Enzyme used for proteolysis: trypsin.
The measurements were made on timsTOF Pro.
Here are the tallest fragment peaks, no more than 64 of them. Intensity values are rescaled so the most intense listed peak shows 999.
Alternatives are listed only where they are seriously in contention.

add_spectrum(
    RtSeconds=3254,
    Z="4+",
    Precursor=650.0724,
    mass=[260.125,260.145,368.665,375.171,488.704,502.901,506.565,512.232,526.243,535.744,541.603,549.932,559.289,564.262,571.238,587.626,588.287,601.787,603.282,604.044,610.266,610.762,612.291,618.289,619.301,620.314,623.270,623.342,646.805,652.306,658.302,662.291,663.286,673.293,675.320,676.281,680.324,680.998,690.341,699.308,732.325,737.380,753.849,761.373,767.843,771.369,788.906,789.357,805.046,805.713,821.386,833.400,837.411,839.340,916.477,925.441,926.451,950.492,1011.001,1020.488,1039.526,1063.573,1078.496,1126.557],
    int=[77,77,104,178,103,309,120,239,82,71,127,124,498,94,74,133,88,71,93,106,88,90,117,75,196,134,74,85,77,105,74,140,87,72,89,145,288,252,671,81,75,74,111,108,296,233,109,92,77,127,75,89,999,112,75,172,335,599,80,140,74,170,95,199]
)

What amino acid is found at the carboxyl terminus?
Lysine, K.

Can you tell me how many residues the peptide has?
The peptide is 22 residues long.

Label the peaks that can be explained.
int(MKD) = 375.171; b9^2 = 512.232; b14^3 = 549.932; b5 = 559.289; b15^3 = 587.626; b11-H2O^2 = 603.282; b11^2 = 612.291; y5 = 619.301; y17^3 = 680.324; y6 = 690.341; b12^2 = 699.308; y12^2 = 737.380; y19^3 = 761.373; b13^2 = 767.843; b7 = 771.369; y20^3 = 805.046; y7 = 837.411; y8 = 950.492; y9 = 1063.573

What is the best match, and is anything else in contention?
AIMKDPDDHTVC(pam)HLLFANQTEK
Certainty: 0.99
Other candidates: none